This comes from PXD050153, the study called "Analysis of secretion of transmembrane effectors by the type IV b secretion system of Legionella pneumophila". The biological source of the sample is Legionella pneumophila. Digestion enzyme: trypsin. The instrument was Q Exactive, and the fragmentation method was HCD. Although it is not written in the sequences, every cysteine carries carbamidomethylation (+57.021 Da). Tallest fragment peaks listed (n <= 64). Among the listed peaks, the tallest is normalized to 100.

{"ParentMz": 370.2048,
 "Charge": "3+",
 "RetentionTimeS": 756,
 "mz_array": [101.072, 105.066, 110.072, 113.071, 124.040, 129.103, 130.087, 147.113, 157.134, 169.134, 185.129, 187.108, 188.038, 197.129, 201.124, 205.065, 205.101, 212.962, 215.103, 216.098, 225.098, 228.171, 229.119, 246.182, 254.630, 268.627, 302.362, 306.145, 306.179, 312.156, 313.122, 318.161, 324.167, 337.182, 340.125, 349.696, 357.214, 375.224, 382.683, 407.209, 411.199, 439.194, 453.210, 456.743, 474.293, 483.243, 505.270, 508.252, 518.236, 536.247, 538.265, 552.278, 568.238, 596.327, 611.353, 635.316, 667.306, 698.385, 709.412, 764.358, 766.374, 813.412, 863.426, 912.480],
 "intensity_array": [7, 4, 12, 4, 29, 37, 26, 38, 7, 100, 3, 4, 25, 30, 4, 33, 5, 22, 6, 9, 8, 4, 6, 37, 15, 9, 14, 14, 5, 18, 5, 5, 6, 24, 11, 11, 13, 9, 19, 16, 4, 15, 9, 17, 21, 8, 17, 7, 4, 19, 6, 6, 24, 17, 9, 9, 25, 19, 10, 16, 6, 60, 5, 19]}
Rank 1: VPVDSHVEVK (0.99)
Modified residues: none | Molecular formula: C49H81N13O16 | Precursor neutral mass: 1107.593 Da | Residues the ladder does not order: none
Marked peaks: 147.113 [y1]; 246.182 [y2]; 375.224 [y3]; 474.293 [y4]; 611.353 [y5]; 306.179 [y5^2]; 698.385 [y6]; 349.696 [y6^2]; 813.412 [y7]; 407.209 [y7^2]; 912.480 [y8]; 456.743 [y8^2]; 505.270 [y9^2]; 337.182 [y9^3]; 197.129 [b2]; 635.316 [b6]; 318.161 [b6^2]; 863.426 [b8]; 129.103 [y1-H2O]; 130.087 [y1-NH3]; 228.171 [y2-H2O]; 357.214 [y3-H2O]; 169.134 [a2]; 187.108 [int VD-CO]; 201.124 [int VE-CO]; 215.103 [int VD]; 225.098 [int SH]; 229.119 [int VE]; 312.156 [int PVD]; 324.167 [int SHV]; 340.125 [int DSH]; 439.194 [int VDSH]; 453.210 [int SHVE]; 536.247 [int PVDSH]; 110.072 [immonium H]